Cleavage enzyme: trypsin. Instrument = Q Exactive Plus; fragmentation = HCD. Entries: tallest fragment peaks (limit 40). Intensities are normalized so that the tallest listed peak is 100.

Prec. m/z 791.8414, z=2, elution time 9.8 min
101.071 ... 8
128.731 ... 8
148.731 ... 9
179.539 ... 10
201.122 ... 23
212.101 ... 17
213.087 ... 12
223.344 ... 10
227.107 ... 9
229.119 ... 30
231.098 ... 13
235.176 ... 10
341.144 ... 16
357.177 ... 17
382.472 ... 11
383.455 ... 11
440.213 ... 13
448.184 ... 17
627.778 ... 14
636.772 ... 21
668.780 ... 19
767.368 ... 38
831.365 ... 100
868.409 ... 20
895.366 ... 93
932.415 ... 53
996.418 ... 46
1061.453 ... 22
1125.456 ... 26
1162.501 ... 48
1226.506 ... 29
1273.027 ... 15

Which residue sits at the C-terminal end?
Arginine, written R.

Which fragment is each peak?
y7+	895.366
y7++	448.184
y8+ +T	996.418
y9+ +E	1125.456
y10+ +T	1226.506
b2+ +VE	229.119
b3+ +Q	357.177
b9+	1061.453
y7-CH4SO+	831.365
y8-CH4SO+	932.415
y10-CH4SO+	1162.501
y11-H2O++	668.780
b4-H2O+	440.213
a2+	201.122
internal-TE-H2O	213.087
internal-TE	231.098
imm Q	101.071

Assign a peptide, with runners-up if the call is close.
VEQTETPEM[Oxidation]M[Oxidation]EAR 99%

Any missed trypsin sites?
Zero missed sites.

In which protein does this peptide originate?
DNA mismatch repair protein Msh6 (MSH6, P52701), residues 483 to 495.